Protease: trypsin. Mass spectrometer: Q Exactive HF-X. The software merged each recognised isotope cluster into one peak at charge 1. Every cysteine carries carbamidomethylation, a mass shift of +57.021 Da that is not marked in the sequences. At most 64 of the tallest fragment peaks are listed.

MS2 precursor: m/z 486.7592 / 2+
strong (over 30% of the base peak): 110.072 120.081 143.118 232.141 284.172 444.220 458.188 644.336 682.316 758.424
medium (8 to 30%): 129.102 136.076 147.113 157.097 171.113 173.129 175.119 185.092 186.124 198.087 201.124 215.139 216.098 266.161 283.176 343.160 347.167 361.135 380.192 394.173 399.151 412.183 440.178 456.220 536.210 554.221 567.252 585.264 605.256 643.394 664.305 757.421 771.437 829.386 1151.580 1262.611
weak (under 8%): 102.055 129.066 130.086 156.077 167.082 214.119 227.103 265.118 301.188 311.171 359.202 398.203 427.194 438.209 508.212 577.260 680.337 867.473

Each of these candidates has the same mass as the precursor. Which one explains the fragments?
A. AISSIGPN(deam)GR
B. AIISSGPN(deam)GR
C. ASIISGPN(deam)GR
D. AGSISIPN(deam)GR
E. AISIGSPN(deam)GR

D fits best. Number of matched b and y ions: 4 for A, 4 for B, 4 for C, 8 for D and 4 for E.

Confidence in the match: confident
Assignments: 175.119 (y1 +R), 232.141 (y2 +G), 347.167 (y3 +N(deam)), 444.220 (y4 +P), 644.336 (y6 +SI), 757.421 (y7 +I), 129.066 (b2 +AG), 216.098 (b3 +S), 427.194 (y4-17), 198.087 (b3-18), 311.171 (b4-18), 398.203 (b5-18)